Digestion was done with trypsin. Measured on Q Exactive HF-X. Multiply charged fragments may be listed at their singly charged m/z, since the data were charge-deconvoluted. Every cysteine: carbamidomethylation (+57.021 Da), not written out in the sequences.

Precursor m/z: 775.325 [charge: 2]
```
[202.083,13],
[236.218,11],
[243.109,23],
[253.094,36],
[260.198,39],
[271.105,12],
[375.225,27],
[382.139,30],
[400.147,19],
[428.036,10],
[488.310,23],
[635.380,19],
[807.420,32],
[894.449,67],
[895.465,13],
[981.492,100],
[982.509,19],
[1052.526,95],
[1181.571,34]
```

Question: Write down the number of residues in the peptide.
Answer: The peptide has 14 residues.

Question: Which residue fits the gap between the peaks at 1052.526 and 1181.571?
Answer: The difference is 129.045, which corresponds to glutamate (E), residue mass 129.043.

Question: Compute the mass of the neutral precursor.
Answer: The value is 1548.635 Da, the product of (m/z − 1.00728) and 2.

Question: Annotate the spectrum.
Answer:
- 260.198: y_2 +LK
- 375.225: y_3 +D
- 488.310: y_4 +L
- 635.380: y_5 +F
- 807.420: y_7 +GD
- 894.449: y_8 +S
- 981.492: y_9 +S
- 1052.526: y_10 +A
- 1181.571: y_11 +E
- 202.083: b_2 +NS
- 271.105: b_3-H3PO4
- 400.147: b_4-H3PO4

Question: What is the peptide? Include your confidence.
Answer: NSS(ph)EASSGDFLDLK
Reliability: 90%
Could also be: NS(ph)SEASSGDFLDLK, probability 10%
The doubt is over which residue is modified.

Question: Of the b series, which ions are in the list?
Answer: b2.

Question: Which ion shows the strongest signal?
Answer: Peak at m/z 981.492, assigned y_9: the last 9 residues (SSGDFLDLK), charge 1+.

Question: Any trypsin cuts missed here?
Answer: No, none.